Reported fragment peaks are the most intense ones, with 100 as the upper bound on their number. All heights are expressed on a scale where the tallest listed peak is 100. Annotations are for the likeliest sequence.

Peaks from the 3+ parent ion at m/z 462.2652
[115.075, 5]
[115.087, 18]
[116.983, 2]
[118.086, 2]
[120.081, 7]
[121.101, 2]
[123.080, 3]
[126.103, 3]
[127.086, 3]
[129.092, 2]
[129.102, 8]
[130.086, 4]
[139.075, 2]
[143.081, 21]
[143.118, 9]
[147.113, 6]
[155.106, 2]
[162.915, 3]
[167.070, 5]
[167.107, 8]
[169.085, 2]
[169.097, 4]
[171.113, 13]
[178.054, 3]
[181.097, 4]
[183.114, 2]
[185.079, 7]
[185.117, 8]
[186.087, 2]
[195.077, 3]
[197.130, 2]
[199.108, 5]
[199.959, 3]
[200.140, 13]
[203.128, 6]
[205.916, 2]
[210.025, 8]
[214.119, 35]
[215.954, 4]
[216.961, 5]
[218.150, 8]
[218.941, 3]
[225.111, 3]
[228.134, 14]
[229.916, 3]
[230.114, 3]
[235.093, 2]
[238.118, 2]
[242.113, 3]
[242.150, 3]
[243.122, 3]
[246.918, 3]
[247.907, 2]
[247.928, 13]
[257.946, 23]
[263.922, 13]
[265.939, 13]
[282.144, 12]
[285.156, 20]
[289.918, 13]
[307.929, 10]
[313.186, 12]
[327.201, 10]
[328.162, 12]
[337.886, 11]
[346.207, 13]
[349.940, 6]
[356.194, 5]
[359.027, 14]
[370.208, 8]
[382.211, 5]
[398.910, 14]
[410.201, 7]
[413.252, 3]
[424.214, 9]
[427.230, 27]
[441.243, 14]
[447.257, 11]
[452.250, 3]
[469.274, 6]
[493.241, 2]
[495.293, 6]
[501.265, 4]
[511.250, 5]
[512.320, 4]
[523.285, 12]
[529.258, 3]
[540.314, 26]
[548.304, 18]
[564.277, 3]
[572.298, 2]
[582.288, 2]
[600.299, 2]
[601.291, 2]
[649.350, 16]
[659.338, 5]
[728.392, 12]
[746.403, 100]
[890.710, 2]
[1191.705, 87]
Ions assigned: y8 746.40, b3 214.12, b5 427.23, b6 540.31, b2 143.08, internal-AVN 285.16, a2 115.09, y6 548.30, y7 649.35, y4 346.21, y2-18 200.14, b4 313.19, b6-17 523.29, y8-18 728.39, y5 447.26, internal-VNI 327.20, y1-18 129.10, y2 218.15, b5-17 410.20, y1 147.11, internal-AAVN 356.19, y1-17 130.09, a6 512.32, internal-TGA 230.11, internal-PTTTGA 529.26, internal-AAV 242.15
Best match: AAAVNIVPTTTGAAK (prob. 0.99)
PTMs: none | Share of listed intensity explained: 45% | Bond coverage: 12 of 14 | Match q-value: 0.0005

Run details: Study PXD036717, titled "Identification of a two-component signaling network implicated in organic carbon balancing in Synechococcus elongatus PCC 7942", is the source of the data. Sample species: Synechococcus elongatus PCC 7942 = FACHB-805. Experimental condition: strain: PCC 7942; material: cells; genotype: sucrose export strain (CscB-SPS); extract: streptavidin-enriched biotinylated proteins; comparison: NblS-APEX2 bait versus parent strain without fusion. Proteins were proteolysed with trypsin. The spectra were recorded on Q Exactive. Where isotope peaks gave a fragment's charge, it was converted to its singly charged m/z.